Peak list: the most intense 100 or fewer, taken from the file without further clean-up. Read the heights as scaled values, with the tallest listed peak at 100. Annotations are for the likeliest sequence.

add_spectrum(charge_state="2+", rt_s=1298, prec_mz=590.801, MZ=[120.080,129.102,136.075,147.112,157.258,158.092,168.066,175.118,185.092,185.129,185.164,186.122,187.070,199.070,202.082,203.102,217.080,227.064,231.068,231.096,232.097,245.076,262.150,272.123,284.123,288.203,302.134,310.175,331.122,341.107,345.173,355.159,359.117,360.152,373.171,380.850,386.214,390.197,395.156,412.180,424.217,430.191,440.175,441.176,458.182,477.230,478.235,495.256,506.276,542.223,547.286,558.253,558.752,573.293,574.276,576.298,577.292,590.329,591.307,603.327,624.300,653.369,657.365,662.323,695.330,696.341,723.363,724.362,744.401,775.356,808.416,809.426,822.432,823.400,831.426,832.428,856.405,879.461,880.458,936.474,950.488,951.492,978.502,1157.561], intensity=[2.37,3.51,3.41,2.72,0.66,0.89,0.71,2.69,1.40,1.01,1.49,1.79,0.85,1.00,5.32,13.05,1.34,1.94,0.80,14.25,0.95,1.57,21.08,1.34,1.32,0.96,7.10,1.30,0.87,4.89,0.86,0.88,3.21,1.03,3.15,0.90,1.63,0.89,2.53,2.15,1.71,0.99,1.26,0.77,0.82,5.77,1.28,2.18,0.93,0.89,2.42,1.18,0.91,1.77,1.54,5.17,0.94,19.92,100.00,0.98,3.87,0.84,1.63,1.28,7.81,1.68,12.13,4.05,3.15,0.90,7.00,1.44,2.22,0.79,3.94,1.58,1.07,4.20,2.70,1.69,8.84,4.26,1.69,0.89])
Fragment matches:
147.112  y1
310.175  y2
424.217  y3
495.256  y4
624.300  y5
695.330  y6
808.416  y7
879.461  y8
950.488  y9
231.096  b2
302.134  b3
373.171  b4
129.102  y1-H2O
284.123  b3-H2O
355.159  b4-H2O
203.102  a2
345.173  a4
272.123  internal EAA
136.075  imm. Y
809.426  y7 iso1
880.458  y8 iso1
951.492  y9 iso1
Candidate: TEAALAEANYK, probability 90%
Modifications: none
Chemical formula: C51H81N13O19
Matched intensity: 28%
Backbone bonds with an ion: 9 of 10
Taxon: Caenorhabditis elegans

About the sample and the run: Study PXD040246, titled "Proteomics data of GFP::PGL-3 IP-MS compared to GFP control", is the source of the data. Sample species: Caenorhabditis elegans. Experimental condition: material: embryos; treatment: heat stress (26 °C); extract: GFP-Trap immunoprecipitation. Proteolysis was carried out with trypsin. Fragmentation: HCD; instrument: Orbitrap Exploris 480.